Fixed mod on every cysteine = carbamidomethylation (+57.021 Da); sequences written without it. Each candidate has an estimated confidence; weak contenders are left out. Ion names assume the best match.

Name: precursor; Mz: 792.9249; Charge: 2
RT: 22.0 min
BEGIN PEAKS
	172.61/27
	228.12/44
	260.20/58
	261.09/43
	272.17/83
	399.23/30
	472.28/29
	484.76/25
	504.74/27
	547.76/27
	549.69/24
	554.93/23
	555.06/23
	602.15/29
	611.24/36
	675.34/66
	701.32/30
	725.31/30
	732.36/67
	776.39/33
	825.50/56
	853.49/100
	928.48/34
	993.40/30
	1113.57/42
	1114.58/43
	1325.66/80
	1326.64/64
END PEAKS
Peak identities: y2+ = 260.20 | y4+ = 472.28 | y6+ = 732.36 | y8+ = 928.48 | b8+ = 853.49 | b10+ = 1113.57 | b12+ = 1325.66 | a8+ = 825.50 | b10+ M+1 = 1114.58
Ranking:
  SRLQTAPVP[Oxidation]M[Oxidation]PDLK [possible]
Neutral mass: 1583.835 Da

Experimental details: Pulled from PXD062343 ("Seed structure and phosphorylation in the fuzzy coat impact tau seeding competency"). The sample under study is from Homo sapiens. The study asks how tau filament core structure and phosphorylation of the disordered fuzzy coat affect tau seeding in primary neurons and mice. For the proteomics part, tau was phosphorylated in vitro with single kinases (CK1 delta, GSK3 beta, SAPK4) or a combination of all three. Excised gel bands were analysed by LC-MS/MS to map phosphorylation sites against untreated tau, with one run per treatment. Sample details: treatment: SAPK4 (MAPK13) kinase. Protein cleavage by trypsin. The mass spectrometer used was Orbitrap Exploris 480, with HCD as the fragmentation method.